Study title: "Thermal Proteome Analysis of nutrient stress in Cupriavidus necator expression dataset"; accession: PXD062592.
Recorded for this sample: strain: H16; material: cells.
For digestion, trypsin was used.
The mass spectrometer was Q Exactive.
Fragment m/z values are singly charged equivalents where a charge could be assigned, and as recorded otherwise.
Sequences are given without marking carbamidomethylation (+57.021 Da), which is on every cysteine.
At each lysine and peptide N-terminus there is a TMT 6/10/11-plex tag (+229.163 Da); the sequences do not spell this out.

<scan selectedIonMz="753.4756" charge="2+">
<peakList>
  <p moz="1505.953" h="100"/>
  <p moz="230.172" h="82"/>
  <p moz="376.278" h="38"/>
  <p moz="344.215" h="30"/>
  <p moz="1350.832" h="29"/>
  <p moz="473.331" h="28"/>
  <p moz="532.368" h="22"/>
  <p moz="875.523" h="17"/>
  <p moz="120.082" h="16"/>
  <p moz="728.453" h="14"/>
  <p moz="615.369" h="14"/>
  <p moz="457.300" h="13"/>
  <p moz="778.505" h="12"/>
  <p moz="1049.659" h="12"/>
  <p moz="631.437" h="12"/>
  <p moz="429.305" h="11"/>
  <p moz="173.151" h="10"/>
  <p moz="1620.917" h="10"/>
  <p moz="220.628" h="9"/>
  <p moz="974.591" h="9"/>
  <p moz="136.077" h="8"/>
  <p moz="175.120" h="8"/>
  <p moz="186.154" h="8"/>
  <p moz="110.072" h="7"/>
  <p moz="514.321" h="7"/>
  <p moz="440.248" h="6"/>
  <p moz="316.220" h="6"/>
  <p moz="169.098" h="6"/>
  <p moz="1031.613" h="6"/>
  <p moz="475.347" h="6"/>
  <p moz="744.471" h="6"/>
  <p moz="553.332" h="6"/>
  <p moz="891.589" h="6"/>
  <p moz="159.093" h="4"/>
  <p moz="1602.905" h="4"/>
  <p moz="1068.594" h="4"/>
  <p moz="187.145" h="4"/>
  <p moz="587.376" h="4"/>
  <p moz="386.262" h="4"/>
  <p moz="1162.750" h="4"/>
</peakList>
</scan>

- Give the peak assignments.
  376.278  y1+ +K
475.347  y2+ +V
532.368  y3+ +G
631.437  y4+ +V
778.505  y5+ +F
891.589  y6+ +L
1049.659  y8+ +GT
1162.750  y9+ +I
344.215  b1+ +N
457.300  b2+ +I
514.321  b3+ +G
615.369  b4+ +T
728.453  b5+ +L
875.523  b6+ +F
974.591  b7+ +V
1031.613  b8+ +G
316.220  a1+
429.305  a2+
587.376  a4+
744.471  p-H2O++
1505.953  p+
120.082  immonium F
230.172  whole tag

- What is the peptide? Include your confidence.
  #1 NIGTLFVGVK - 0.99

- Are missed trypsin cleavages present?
  The peptide contains none.

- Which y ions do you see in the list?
  y1, y2, y3, y4, y5, y6, y8 and y9.